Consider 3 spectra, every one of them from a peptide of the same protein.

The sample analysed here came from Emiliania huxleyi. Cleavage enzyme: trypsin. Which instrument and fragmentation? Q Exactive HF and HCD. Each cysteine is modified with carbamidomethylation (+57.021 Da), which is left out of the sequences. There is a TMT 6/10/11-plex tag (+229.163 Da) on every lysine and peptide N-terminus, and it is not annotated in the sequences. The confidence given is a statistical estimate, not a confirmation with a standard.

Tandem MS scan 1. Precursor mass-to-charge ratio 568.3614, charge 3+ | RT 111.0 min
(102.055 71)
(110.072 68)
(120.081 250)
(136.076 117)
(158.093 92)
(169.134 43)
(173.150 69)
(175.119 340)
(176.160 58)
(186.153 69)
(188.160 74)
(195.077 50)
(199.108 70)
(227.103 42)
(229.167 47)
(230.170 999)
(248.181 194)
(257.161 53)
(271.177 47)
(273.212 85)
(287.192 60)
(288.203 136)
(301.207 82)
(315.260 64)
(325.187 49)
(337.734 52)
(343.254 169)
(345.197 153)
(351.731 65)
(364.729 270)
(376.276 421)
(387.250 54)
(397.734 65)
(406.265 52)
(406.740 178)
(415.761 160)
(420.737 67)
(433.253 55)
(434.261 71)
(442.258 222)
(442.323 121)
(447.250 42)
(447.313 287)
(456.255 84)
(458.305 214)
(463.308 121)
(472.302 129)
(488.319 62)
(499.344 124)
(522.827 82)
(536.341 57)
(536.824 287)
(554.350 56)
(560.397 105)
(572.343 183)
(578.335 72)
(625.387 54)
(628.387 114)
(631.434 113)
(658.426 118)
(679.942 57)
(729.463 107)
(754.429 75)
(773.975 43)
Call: DKAGLEALAK
Probability: 0.99
Identified fragments: 102.055 E immonium; 230.170 cleaved tag; 345.197 b1+; 351.731 b2++; 376.276 y1+; 387.250 b3++; 415.761 b4++; 447.313 y2+; 472.302 b5++; 536.824 b6++; 560.397 y3+; 572.343 b7++; 631.434 y4+; 679.942 y9++
Probable co-eluting peptide: APVGAEFPEDSK (3+, m/z 568.98): 463.308 y2+; 554.350 b4+; 578.335 y3+; 625.387 b5+; 754.429 b6+

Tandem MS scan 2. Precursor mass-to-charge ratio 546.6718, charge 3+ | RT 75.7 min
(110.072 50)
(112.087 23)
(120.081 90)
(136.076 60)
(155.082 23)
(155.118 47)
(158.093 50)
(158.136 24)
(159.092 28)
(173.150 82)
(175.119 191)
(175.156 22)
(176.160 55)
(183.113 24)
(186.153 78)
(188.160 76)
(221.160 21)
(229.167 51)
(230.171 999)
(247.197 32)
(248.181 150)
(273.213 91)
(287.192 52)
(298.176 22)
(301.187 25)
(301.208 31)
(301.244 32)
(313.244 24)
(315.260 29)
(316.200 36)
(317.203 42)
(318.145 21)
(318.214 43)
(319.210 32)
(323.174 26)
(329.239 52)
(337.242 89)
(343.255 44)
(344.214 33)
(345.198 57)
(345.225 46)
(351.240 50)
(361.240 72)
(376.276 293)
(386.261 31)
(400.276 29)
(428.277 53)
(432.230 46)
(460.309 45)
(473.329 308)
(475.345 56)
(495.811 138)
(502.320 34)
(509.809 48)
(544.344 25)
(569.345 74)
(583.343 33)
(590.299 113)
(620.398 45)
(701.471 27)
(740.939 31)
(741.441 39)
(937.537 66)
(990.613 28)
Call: GGKPGYFPK
Probability: 0.99
Identified fragments: 120.081 F immonium; 136.076 Y immonium; 230.171 cleaved tag; 287.192 b1+; 318.145 int. PGY; 344.214 b2+; 351.240 b3++; 376.276 y1+; 428.277 b5++; 473.329 y2+; 509.809 b6++; 583.343 b7++; 620.398 y3+; 701.471 b3+; 937.537 y6+

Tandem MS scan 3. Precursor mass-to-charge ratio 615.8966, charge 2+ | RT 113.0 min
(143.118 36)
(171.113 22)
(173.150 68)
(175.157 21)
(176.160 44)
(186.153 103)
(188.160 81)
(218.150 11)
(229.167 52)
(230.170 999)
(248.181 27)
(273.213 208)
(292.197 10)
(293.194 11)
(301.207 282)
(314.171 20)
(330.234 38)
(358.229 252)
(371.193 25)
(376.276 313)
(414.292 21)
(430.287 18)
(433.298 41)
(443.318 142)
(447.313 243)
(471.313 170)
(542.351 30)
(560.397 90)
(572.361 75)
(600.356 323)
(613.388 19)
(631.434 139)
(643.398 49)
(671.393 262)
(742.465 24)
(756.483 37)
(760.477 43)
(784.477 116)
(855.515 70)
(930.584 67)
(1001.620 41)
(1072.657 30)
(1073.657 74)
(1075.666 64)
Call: AGLEALAK
Probability: 0.99
Identified fragments: 143.118 int. GL-CO; 171.113 int. GL; 230.170 cleaved tag; 273.213 a1+; 301.207 b1+; 314.171 int. LEA; 330.234 a2+; 358.229 b2+; 371.193 int. GLEA; 376.276 y1+; 430.287 y2-NH3+; 443.318 a3+; 447.313 y2+; 471.313 b3+; 560.397 y3+; 572.361 a4+; 600.356 b4+; 631.434 y4+; 643.398 a5+; 671.393 b5+; 742.465 y5-H2O+; 756.483 a6+; 760.477 y5+; 784.477 b6+; 855.515 b7+; 930.584 y7+

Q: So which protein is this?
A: Light harvesting protein (Lhcf21_1, R1CGG7).

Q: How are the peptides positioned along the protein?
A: DKAGLEALAK (21-30), AGLEALAK (23-30), GGKPGYFPK (149-157).

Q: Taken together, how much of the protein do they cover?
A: 7% coverage, from 19 of 260 residues.